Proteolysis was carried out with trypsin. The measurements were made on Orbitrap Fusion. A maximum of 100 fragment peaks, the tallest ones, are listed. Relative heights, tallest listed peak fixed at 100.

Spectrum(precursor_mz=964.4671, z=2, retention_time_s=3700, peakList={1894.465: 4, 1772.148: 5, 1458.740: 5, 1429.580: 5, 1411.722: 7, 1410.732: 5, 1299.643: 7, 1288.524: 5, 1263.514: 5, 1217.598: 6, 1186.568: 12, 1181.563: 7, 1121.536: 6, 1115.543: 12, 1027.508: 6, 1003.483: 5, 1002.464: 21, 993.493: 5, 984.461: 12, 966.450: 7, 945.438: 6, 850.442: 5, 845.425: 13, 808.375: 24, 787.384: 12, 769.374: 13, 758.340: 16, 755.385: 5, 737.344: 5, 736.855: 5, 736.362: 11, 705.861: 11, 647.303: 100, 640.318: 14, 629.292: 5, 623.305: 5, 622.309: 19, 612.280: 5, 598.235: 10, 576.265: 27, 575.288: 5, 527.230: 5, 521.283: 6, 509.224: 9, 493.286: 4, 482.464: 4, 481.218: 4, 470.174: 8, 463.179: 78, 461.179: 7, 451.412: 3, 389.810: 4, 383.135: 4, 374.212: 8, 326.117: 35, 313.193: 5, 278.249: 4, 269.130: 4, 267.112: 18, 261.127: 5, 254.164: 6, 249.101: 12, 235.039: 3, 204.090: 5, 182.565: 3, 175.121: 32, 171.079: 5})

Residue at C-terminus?
Arginine (R).

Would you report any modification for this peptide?
Yes, trioxidation on C19.

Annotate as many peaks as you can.
y1 +R	175.12
y2 +C(+47.98)	326.12
y3 +G	383.14
y4 +S	470.17
y6 +GA	598.24
y8 +PL	808.38
y9 +H	945.44
y10 +G	1002.46
y11 +L	1115.54
y12 +A	1186.57
y13 +I	1299.64
b7	629.29
y10-H2O	984.46
y15-NH3 2+	705.86
b7-NH3	612.28
GAIA internal	313.19

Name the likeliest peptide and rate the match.
VNTEGGAIALGHPLGASGC(+47.98)R
Estimated confidence: very likely